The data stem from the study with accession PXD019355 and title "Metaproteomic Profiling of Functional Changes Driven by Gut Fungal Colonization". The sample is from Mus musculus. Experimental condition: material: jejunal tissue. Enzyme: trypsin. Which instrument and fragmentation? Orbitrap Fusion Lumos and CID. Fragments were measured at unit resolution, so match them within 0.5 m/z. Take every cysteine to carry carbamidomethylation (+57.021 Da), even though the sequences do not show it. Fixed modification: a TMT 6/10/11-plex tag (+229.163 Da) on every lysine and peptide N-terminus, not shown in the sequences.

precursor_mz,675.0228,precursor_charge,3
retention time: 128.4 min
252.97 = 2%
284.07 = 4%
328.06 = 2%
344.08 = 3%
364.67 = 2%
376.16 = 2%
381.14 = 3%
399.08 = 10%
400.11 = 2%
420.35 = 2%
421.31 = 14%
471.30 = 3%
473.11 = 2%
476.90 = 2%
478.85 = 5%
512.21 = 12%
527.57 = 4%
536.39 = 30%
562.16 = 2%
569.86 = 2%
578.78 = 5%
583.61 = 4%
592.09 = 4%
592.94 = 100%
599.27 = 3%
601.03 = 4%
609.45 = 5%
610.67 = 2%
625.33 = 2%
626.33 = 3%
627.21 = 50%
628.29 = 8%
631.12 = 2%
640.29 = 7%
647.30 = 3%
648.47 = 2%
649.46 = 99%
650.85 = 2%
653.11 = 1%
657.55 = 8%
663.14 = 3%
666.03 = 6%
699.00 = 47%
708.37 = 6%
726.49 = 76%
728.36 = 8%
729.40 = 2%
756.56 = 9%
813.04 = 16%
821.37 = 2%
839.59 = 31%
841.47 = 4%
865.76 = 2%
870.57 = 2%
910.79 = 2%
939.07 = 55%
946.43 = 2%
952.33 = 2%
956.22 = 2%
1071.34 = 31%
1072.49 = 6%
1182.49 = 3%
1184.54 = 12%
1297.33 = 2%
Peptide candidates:
  LQQELDDLLVDLDHQ | 0.99
Chemical formula: C85[13C]4H144N21[15N]O31 | Matched intensity: 77% | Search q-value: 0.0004 | Peptide ends: one end was not made by the enzyme | Order not fixed by the main ion series: L1-Q2
Fragment annotation: 284.07 (y2); 381.14 (y3-H2O); 399.08 (y3); 400.11 (y3 M+1); 420.35 (y7(2+)); 421.31 (b5(2+)); 471.30 (b2); 512.21 (y4); 536.39 (b7(2+)); 592.94 (b8(2+)); 599.27 (b3); 627.21 (y5); 628.29 (y5 M+1); 649.46 (b9(2+)); 699.00 (b10(2+)); 708.37 (y6-H2O); 726.49 (y6); 728.36 (b4); 729.40 (b4 M+1); 756.56 (b11(2+)); 813.04 (b12(2+)); 841.47 (b5); 939.07 (b14(2+)); 1182.49 (y10); 1184.54 (b8)